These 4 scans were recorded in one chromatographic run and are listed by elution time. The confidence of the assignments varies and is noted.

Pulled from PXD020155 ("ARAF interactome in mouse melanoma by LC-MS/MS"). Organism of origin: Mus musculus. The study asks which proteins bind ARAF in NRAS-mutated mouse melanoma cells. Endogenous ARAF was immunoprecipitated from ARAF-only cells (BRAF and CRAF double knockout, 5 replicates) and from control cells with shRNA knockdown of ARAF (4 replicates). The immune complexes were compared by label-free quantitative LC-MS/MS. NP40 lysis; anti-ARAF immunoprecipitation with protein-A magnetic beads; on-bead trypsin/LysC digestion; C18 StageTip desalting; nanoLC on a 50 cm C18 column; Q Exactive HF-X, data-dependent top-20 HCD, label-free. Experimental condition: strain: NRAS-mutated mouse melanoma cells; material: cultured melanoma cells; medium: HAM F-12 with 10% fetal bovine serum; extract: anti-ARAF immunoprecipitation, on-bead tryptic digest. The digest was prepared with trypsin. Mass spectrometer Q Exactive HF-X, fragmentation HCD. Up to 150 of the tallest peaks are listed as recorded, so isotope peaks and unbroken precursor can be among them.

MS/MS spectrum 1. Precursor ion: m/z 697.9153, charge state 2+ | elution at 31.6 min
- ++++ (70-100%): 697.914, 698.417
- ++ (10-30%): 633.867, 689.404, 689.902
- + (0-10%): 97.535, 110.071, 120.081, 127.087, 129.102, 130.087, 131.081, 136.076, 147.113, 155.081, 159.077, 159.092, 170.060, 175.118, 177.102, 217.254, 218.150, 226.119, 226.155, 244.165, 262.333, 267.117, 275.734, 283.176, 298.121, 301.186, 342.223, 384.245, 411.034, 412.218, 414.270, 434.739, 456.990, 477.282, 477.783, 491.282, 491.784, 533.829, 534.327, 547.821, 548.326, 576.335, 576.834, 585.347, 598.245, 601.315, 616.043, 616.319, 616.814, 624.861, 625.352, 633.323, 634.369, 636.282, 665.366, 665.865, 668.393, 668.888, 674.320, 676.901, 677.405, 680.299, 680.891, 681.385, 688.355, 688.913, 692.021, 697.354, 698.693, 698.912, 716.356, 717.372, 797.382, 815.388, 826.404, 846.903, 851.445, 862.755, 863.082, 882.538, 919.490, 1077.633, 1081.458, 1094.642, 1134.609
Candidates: {"RARELNQLLGPK": "very strong"}
Chemical formula: C60H107N21O17
Calculated mass: 1393.8154 Da
Share of listed intensity explained: 74%
Backbone bonds with an ion: 7 of 11
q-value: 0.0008
Residues the ladder does not order: R1-R3, L5-Q7
Interpreted peaks: 129.10 = y1-H2O, 130.09 = y1-NH3, 147.11 = y1, 226.16 = y2-H2O, 244.17 = y2, 283.18 = y3-H2O, 301.19 = y3, 384.25 = b3, 414.27 = y4, 434.74 = b7++, 491.28 = b8++, 491.78 = b8++ M+1, 547.82 = b9++, 548.33 = b9++ M+1, 576.34 = b10++, 576.83 = b10++ M+1, 624.86 = b11++, 688.91 = prec-H2O++, 689.40 = prec-NH3++, 689.90 = prec-NH3++ M+1, 697.91 = prec++, 698.42 = prec++ M+1, 851.45 = b7-NH3, 882.54 = y8, 1094.64 = b9

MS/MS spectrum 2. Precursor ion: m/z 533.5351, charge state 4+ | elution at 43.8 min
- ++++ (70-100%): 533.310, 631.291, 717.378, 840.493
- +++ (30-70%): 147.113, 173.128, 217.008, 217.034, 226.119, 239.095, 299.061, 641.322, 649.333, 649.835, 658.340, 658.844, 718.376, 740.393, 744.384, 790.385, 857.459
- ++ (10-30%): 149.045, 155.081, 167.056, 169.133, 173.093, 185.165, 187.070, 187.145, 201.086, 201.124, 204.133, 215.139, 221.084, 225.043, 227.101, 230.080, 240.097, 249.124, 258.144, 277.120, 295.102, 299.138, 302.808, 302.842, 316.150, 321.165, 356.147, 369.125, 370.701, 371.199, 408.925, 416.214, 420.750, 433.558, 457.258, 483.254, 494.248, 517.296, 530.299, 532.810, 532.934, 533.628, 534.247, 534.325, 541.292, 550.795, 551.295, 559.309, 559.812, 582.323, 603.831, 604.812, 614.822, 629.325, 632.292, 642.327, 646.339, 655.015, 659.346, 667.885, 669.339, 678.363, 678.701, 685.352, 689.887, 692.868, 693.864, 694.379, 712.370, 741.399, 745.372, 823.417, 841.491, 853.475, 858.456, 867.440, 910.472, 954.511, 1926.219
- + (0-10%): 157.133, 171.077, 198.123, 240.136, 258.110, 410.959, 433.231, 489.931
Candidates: {"KLNAM[Oxidation]ERQLQSVAELEQK": "strong"}
Chemical formula: C89H155N27O31S
Calculated mass: 2130.1103 Da
Share of listed intensity explained: 20%
Backbone bonds with an ion: 8 of 17
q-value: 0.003
Residues the ladder does not order: K1-Q8, L15-Q17
Interpreted peaks: 147.11 = y1, 258.14 = y2-NH3, 494.25 = b8++, 517.30 = y4, 550.80 = b9++, 551.30 = b9++ M+1, 614.82 = b10++, 646.34 = y5, 649.33 = b11-H2O++, 649.84 = b11-H2O++ M+1, 658.34 = b11++, 658.84 = b11++ M+1, 659.35 = b11++ M+2, 717.38 = y6, 718.38 = y6 M+1

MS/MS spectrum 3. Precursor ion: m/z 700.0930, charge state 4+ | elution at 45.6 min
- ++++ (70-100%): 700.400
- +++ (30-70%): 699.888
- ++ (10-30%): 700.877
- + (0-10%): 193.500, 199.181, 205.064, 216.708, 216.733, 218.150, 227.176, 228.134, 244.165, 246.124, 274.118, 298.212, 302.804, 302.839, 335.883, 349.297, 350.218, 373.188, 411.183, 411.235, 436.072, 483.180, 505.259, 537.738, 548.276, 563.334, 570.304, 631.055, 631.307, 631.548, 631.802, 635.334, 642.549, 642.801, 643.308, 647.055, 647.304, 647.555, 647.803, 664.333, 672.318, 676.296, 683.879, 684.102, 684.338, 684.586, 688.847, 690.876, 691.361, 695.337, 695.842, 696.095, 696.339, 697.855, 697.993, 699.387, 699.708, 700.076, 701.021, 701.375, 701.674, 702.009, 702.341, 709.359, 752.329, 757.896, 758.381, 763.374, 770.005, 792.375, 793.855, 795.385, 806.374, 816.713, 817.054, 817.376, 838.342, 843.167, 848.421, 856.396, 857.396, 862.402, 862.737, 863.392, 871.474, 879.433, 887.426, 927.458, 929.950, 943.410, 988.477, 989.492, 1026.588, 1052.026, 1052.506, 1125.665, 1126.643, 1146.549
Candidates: {"LVHTEDPFTDEHKERQEVEM[Oxidation]LAK": "strong"}
Chemical formula: C120H189N33O42S
Calculated mass: 2796.3389 Da
Share of listed intensity explained: 16%
Backbone bonds with an ion: 10 of 22
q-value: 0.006
Residues the ladder does not order: L1-V2, T4-D6, H12-E17, V18-L21, A22-K23
Interpreted peaks: 218.15 = y2, 350.22 = b3, 505.26 = y12+++, 548.28 = y13+++, 642.80 = b11++, 643.31 = b11++ M+1, 647.06 = y21++++, 647.30 = y21++++ M+1, 647.56 = y21++++ M+2, 647.80 = y21++++ M+3, 695.34 = b6, 696.34 = b6 M+1, 697.99 = b17+++, 792.38 = b7, 816.71 = y20+++, 817.05 = y20+++ M+1, 862.40 = y21+++, 862.74 = y21+++ M+1, 879.43 = y14++, 929.95 = y15++, 1052.03 = y17++

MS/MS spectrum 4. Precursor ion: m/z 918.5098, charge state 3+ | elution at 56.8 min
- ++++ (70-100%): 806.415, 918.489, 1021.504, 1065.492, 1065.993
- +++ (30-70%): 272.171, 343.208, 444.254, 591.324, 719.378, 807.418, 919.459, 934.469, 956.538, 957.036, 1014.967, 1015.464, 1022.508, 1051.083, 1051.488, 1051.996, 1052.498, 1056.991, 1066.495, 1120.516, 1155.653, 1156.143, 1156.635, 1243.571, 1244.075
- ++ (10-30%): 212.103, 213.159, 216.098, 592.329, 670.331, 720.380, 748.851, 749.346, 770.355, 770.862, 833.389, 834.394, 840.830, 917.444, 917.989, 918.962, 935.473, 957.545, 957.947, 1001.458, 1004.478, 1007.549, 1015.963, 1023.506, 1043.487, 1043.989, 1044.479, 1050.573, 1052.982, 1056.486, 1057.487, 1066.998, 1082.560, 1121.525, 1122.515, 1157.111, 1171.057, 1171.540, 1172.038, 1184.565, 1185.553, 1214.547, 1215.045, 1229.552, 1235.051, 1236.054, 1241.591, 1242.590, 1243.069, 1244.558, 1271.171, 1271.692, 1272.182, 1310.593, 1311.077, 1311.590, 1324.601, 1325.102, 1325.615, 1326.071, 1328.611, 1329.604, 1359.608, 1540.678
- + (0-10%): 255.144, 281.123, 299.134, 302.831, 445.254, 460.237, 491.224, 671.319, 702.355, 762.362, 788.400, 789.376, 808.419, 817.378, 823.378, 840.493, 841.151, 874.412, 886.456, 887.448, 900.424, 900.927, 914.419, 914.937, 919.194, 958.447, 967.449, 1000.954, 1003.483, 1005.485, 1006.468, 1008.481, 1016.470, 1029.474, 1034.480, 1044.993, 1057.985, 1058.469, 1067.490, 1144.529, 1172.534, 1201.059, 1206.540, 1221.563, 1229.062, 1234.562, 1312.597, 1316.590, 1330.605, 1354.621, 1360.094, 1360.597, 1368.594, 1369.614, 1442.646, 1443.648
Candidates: {"IVSGSPISTPSPSPLPRTPTSTPVHLK": "weak"}
Interpreted peaks: 213.16 = b2, 444.25 = b5, 445.25 = b5 M+1, 956.54 = y18++, 957.04 = y18++ M+1, 957.55 = y18++ M+2, 1050.57 = y20++, 1051.08 = y20++ M+1, 1155.65 = y22++, 1271.17 = y25++